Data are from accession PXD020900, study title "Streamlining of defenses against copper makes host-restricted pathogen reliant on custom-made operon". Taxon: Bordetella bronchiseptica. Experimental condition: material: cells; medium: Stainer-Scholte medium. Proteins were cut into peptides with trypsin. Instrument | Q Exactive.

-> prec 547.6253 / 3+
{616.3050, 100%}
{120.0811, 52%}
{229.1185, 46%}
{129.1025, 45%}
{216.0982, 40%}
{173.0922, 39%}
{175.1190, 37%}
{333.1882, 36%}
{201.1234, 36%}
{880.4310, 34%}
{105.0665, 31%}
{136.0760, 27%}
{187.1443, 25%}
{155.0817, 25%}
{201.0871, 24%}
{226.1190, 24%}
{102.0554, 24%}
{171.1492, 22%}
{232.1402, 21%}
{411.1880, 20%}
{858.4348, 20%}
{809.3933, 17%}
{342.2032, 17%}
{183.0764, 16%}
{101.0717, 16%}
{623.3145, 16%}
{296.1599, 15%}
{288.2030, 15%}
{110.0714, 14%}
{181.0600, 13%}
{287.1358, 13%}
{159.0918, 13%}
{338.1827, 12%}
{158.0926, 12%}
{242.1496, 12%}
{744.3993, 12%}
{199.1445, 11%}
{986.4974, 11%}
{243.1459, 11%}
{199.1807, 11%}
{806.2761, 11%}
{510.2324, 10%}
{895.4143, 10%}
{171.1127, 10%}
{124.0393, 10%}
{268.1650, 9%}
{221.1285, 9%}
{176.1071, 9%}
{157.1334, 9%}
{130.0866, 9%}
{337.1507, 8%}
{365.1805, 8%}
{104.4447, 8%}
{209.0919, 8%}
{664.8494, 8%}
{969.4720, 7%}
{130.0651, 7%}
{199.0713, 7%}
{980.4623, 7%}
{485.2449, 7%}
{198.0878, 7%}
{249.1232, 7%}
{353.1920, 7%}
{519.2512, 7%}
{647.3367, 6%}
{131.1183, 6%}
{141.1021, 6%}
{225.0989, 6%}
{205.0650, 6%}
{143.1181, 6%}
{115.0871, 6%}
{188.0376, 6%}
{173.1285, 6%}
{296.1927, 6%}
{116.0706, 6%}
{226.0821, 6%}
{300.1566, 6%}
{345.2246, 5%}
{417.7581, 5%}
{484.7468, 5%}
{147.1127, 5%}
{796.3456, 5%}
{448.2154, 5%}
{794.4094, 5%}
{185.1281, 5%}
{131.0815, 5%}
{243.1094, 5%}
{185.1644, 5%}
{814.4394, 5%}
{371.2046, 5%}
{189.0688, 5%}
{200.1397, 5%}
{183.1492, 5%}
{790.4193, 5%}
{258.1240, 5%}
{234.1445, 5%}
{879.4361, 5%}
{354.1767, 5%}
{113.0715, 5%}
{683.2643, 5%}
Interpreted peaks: y1 = 175.1190; y3 = 333.1882; y4 = 448.2154; y5 = 519.2512; y6 = 616.3050; y7 = 744.3993; y8 = 858.4348; y9 = 986.4974; b2 = 201.0871; y1-NH3 = 158.0926; y4-NH3^2 = 216.0982; y9-NH3 = 969.4720; y9-H2O^2 = 484.7468; y9-NH3^2 = 485.2449; b2-H2O = 183.0764; b3-H2O = 296.1599; b4-H2O = 411.1880; a1 = 102.0554; a2 = 173.0922; int. AID = 300.1566; int. IDL = 342.2032; int. QNK = 371.2046; Q immonium = 101.0717
Ranking:
  EAIDLLQNKPADASR	99%
Modified residues: none | Elemental formula: C69H117N21O25 | Monoisotopic mass: 1639.8529 Da | Precursor mass error: +0.7 ppm | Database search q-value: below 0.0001 | Protein match: NMT1/THI5-like protein (L490_2849, A0ABR4RBE6) | Residues: 234-248